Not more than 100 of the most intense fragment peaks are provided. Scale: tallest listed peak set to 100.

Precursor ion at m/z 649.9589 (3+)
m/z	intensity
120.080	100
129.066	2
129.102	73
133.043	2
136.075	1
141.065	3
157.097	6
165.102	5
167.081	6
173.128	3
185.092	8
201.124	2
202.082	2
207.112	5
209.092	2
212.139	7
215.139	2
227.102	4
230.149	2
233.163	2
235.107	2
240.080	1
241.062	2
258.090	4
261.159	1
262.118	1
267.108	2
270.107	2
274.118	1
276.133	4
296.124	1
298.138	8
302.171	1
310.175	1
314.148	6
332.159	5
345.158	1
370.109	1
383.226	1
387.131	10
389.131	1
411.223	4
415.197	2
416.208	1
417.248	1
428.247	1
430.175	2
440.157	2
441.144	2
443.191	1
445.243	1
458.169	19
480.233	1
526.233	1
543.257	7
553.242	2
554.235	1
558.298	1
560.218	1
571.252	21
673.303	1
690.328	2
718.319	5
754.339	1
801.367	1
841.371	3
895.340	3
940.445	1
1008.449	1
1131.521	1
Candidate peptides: {"(cam)-GHDLNEDGLVSWEEYK": "30%", "GH(cam)DLNEDGLVSWEEYK": "5%", "other": "65%"}
Neutral mass: 1946.855 Da
Peaks accounted for (best match): 310.18 y2, 754.34 y5, 841.37 y6, 940.45 y7, 895.34 b8, 1008.45 b9, 129.10 y1-H2O, 136.08 imm Y

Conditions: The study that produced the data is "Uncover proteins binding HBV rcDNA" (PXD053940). Sample from Homo sapiens. Recorded for this sample: strain: HepG2-NTCP-K7; material: cell extract; time: 5 min; extract: streptavidin bead pull-down, urea elution. Proteins were digested with trypsin. Precursors were fragmented using HCD; instrument: Orbitrap Exploris 480.